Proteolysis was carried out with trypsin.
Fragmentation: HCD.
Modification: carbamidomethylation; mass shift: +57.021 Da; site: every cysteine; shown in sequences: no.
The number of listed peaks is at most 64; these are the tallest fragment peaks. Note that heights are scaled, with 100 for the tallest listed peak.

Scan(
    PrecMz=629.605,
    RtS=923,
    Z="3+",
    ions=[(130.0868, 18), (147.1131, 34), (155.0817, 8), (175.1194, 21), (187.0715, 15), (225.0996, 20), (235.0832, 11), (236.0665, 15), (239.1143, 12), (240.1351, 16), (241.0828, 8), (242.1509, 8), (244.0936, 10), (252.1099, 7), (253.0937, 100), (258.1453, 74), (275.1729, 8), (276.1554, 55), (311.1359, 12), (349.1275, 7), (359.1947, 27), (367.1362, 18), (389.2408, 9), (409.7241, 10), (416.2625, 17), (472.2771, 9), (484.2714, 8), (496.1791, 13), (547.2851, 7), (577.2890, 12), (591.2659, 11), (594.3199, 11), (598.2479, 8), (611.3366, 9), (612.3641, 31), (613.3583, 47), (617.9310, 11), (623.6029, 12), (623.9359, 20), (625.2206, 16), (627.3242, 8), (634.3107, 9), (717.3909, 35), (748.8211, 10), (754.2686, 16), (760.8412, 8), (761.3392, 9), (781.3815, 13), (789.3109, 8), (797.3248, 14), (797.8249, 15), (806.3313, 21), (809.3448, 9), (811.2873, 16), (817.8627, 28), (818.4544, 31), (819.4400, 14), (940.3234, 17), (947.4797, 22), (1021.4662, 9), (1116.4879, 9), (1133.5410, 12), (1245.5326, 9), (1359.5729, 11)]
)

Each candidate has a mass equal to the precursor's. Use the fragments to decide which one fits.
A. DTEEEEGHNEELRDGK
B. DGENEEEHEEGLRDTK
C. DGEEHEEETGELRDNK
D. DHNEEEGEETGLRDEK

D, sequence DHNEEEGEETGLRDEK.

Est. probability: 99%
Peak annotations: 130.09 y1-NH3, 147.11 y1, 187.07 EG internal, 225.10 a2, 235.08 b2-H2O, 244.09 NE internal, 252.11 HN internal, 253.09 b2, 258.15 y2-H2O, 276.16 y2, 349.13 b3-H2O, 359.19 y6++, 367.14 b3, 409.72 y7++, 496.18 b4, 547.29 y4, 591.27 y15+++, 623.60 precursor-H2O+++, 623.94 precursor-NH3+++, 625.22 b5, 717.39 y6, 748.82 b13++, 754.27 b6, 760.84 y13++, 761.34 y13++ 13C, 797.32 b14-H2O++, 797.82 b14-NH3++, 806.33 b14++, 809.34 y14-NH3++, 811.29 b7, 817.86 y14++, 940.32 b8, 947.48 y8, 1133.54 y10